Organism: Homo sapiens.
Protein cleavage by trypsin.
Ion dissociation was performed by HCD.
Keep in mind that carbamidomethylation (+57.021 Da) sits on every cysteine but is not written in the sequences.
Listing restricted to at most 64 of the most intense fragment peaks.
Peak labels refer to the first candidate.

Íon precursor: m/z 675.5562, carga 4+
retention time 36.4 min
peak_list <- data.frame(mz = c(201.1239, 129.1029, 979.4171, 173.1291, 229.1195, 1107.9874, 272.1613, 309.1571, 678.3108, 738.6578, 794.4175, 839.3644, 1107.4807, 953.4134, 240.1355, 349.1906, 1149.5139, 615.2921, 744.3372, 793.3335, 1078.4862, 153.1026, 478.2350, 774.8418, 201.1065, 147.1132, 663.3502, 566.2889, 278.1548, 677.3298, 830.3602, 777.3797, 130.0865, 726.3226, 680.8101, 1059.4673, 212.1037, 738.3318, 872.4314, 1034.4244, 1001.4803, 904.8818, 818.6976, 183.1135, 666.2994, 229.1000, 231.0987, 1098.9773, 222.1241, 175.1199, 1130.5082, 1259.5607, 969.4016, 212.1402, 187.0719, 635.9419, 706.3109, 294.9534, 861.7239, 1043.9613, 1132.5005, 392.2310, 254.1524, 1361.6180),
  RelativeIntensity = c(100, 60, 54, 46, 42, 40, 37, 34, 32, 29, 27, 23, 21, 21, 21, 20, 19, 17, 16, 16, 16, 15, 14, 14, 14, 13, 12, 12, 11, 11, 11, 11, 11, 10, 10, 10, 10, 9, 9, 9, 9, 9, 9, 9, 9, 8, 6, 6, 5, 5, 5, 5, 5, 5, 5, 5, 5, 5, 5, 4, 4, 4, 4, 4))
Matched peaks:
- y1-H2O, 129.1029
- y1-NH3, 130.0865
- y1, 147.1132
- int EG, 187.0719
- int PM-CO, 201.1065
- a2, 201.1239
- int PN, 212.1037
- int PM, 229.1000
- b2, 229.1195
- int TE, 231.0987
- y2, 278.1548
- int PPN, 309.1571
- y3, 349.1906
- y4, 478.2350
- b5-NH3, 566.2889
- y5, 615.2921
- y16+++, 635.9419
- y11++, 680.8101
- y18+++, 706.3109
- y6-H2O, 726.3226
- y19+++, 738.6578
- y6, 744.3372
- y13++, 774.8418
- b7-NH3, 777.3797
- b7, 794.4175
- y14-H2O++, 830.3602
- y14++, 839.3644
- y7, 872.4314
- y15++, 904.8818
- y16++, 953.4134
- y8, 1001.4803
- y19-NH3++, 1098.9773
- y19++, 1107.4807
- y19++ M+1, 1107.9874
- y9, 1130.5082
- y10, 1259.5607
Proposed peptide: VEEKPPNPMEGMTEEQ[+0.9840]KEHEAMK (prob. 99%)
Mods: deamidation on Q16
Chemical formula: C112H179N29O42S3
Precursor error: +1.2 ppm
Taxon: Homo sapiens
Measured neutral mass: 2698.196 Da